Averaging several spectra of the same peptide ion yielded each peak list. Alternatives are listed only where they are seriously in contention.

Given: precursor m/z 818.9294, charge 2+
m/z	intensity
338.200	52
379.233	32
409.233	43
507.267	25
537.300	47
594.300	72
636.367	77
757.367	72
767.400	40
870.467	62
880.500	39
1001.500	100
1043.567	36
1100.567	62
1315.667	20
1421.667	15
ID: Q(-17.03)LIAQVMLYSQGFR, secure
Mods: cyclisation to pyroglutamate on Q1
Elemental formula: C75H117N19O20S
Monoisotopic mass: 1635.8443 Da
Source protein: Cytoplasmic dynein 1 heavy chain 1 (Dync1h1, P38650)
Taxon: Rattus norvegicus
Order taken from the database: Q1-I3, Q11-G12, F13-R14
Peaks accounted for:
338.200	52	b3
379.233	32	unassigned
409.233	43	b4
507.267	25	y4
537.300	47	b5
594.300	72	y5
636.367	77	b6
757.367	72	y6
767.400	40	b7
870.467	62	y7
880.500	39	b8
1001.500	100	y8
1043.567	36	b9
1100.567	62	y9
1315.667	20	b12
1421.667	15	unassigned

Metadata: The sample was prepared from Rattus norvegicus. Ion dissociation was performed by CID.